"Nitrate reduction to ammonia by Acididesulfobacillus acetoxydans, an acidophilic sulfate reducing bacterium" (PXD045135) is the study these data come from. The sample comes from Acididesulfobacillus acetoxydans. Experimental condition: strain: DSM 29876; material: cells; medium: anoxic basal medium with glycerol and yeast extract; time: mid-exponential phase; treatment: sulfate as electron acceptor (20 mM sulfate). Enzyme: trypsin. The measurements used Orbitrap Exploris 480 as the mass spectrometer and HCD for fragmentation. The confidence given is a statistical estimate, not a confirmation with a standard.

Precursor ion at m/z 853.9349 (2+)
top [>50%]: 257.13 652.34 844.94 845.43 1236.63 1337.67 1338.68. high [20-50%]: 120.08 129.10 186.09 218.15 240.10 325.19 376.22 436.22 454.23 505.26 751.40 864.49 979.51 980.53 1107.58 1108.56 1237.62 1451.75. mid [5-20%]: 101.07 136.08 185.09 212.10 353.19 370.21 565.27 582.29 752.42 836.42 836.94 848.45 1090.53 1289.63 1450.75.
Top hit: QGALTEQDLVFEGTAK
Confidence: very strong
Molecular formula: C74H119N19O27 | Calculated monoisotopic mass: 1705.8523 Da | Backbone bonds with an ion: 11 of 15 | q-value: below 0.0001
Explained peaks: 218.15: y2, 376.22: y4, 505.26: y5, 652.34: y6, 751.40: y7, 864.49: y8, 979.51: y9, 1107.58: y10, 1337.67: y12, 1450.75: y13, 186.09: b2, 257.13: b3, 370.21: b4, 129.10: y1-18, 240.10: b3-17, 353.19: b4-17, 454.23: b5-17, 582.29: b6-18, 101.07: a1, 844.94: precursor-18^2, 120.08: imm. F, 845.43: precursor-18^2 13C, 1338.68: y12 13C, 1451.75: y13 13C